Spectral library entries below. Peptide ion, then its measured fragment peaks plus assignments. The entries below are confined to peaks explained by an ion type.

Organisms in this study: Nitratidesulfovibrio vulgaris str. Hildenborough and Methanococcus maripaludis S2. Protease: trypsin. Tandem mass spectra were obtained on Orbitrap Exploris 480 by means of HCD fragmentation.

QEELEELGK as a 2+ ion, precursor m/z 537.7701
101.071 5 (a1)
102.055 10 (immonium E)
129.102 100 (y1-H2O)
130.087 6 (y1-NH3)
147.113 14 (y1)
204.135 19 (y2)
241.082 13 (b2-NH3)
317.219 10 (y3)
370.126 8 (b3-NH3)
428.252 14 (y4-H2O)
446.263 11 (y4)
483.210 5 (b4-NH3)
528.766 45 (precursor-H2O++)
557.294 5 (y5-H2O)
575.304 21 (y5)
688.397 13 (y6)
740.306 10 (b6-H2O)
799.421 6 (y7-H2O)
817.434 11 (y7)
946.479 5 (y8)
Match probability: 99%

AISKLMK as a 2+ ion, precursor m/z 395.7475
104.053 8 (immonium M)
129.102 39 (y1-H2O)
130.087 19 (y1-NH3)
147.113 46 (y1)
157.134 84 (a2)
185.129 13 (b2)
278.153 12 (y2)
303.685 5 (y5++)
360.228 9 (y6++)
460.257 11 (int SKLM)
588.351 6 (y5-H2O)
606.366 100 (y5)
719.447 7 (y6)
Match probability: 85%

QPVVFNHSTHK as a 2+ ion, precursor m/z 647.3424
110.072 10 (immonium H)
129.103 4 (y1-H2O)
130.087 3 (y1-NH3)
147.113 7 (y1)
208.109 11 (b2-H2O)
209.093 5 (b2-NH3)
266.163 4 (y2-H2O)
284.173 8 (y2)
308.164 3 (b3-NH3)
325.190 3 (b3)
385.221 4 (y3)
406.246 2 (b4-H2O)
407.231 10 (b4-NH3)
435.717 4 (y7++)
472.253 6 (y4)
485.251 9 (y8++)
534.785 3 (y9++)
554.304 2 (b5-NH3)
565.283 5 (b10-H2O++)
574.289 10 (b10++)
583.311 5 (y10++)
609.314 7 (y5)
638.336 87 (precursor-H2O++)
638.831 100 (precursor-NH3++)
705.343 2 (y6-H2O)
706.330 2 (y6-NH3)
723.357 13 (y6)
804.417 3 (b7-H2O)
805.406 3 (b7-NH3)
852.414 4 (y7-H2O)
853.404 3 (y7-NH3)
870.426 25 (y7)
891.444 3 (b8-H2O)
969.495 9 (y8)
992.500 5 (b9-H2O)
993.489 6 (b9-NH3)
1050.560 2 (y9-H2O)
1068.565 12 (y9)
1130.548 4 (b10-NH3)
Match probability: 99%

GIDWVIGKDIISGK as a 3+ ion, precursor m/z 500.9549
129.102 23 (y1-H2O)
130.087 5 (y1-NH3)
143.118 100 (a2)
147.113 11 (y1)
159.092 8 (immonium W)
171.113 17 (b2)
185.166 10 (int VI-CO)
186.124 4 (y2-H2O)
201.123 4 (int IS)
204.135 6 (y2)
213.160 6 (int VI)
270.182 4 (int VIG)
274.119 19 (int DW-CO)
291.166 15 (y3)
302.114 40 (int DW)
401.182 22 (int DWV)
404.252 7 (y4)
409.244 6 (y8++)
465.786 11 (y9++)
515.319 13 (y10++)
517.337 4 (y5)
608.350 14 (y11++)
632.358 9 (y6)
656.873 4 (y12-H2O++)
665.872 41 (y12++)
817.479 40 (y8)
930.562 33 (y9)
1029.638 11 (y10)
Match probability: 99%